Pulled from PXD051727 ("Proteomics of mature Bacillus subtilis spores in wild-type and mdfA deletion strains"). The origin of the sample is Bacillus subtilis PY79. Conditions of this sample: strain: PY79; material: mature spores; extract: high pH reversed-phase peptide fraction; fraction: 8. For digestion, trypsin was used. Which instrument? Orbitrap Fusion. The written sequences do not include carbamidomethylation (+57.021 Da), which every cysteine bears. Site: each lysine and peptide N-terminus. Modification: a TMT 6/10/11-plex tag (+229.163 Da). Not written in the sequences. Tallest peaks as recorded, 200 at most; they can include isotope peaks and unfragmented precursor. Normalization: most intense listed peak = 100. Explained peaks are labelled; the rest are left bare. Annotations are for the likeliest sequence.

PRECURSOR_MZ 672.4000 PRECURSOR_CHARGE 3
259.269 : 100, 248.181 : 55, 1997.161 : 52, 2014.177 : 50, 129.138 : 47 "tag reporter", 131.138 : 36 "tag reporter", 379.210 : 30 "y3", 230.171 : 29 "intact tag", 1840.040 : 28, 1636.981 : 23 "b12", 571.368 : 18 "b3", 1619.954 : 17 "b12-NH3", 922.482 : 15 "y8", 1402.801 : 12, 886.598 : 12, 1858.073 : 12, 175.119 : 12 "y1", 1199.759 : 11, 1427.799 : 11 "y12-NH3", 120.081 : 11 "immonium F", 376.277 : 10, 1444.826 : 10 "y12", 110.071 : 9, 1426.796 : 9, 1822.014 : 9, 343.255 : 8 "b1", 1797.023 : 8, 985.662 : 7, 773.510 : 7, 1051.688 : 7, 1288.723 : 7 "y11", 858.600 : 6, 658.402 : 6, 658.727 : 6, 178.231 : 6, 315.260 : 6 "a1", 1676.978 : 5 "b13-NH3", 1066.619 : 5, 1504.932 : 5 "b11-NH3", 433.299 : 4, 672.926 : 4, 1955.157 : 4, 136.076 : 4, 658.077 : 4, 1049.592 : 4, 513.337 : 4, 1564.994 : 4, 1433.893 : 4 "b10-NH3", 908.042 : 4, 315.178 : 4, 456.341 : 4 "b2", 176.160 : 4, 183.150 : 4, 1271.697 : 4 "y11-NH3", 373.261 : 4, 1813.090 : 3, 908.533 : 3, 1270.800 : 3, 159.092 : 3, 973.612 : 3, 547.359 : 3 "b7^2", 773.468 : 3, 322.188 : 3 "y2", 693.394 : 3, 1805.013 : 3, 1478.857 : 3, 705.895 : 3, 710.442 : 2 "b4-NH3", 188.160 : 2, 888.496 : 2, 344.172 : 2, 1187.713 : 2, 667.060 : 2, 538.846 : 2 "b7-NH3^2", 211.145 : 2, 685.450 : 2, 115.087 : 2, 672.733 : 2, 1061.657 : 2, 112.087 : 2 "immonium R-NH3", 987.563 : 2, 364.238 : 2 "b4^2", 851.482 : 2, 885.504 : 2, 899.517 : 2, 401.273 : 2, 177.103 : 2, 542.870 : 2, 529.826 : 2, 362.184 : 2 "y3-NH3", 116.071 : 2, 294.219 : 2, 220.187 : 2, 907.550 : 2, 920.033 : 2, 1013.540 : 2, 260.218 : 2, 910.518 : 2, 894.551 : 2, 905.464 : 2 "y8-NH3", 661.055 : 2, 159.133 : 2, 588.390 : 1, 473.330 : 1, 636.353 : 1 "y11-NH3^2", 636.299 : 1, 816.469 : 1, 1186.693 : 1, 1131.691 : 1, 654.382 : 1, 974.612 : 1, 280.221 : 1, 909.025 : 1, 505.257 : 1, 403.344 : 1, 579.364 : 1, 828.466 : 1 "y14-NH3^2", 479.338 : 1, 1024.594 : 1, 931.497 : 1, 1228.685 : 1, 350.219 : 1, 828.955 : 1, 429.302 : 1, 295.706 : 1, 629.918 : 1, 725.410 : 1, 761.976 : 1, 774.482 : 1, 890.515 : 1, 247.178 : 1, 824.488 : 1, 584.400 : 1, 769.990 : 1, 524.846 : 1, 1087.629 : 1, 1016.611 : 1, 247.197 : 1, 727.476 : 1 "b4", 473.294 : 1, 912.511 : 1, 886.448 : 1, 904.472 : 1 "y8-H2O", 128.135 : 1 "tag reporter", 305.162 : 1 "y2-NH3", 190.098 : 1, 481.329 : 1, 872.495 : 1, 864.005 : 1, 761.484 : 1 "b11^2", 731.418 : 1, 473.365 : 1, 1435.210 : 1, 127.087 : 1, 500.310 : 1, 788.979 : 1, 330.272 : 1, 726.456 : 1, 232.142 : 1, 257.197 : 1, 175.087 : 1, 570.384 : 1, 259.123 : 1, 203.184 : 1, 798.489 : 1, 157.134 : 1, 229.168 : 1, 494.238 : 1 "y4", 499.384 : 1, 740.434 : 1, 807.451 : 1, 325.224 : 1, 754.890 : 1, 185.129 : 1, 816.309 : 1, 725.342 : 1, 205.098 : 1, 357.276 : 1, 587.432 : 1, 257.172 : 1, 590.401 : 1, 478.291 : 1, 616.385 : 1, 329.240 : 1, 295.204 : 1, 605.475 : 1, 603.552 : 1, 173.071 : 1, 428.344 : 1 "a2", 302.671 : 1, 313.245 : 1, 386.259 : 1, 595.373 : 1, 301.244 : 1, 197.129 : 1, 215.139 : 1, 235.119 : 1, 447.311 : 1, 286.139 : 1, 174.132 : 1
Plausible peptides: {"LIDRPIRPLFADGFR": "probable"}
Theoretical neutral mass: 2014.1679 Da
Intensity explained: 33%
Bonds covered: 9 of 14
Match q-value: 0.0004
Protein: Polyribonucleotide nucleotidyltransferase (pnp, P50849)
Location: 94-108
Protein's organism: Bacillus subtilis
Measured neutral mass: 2014.178 Da
Order not shown by the fragments: P5-R7, P8-A11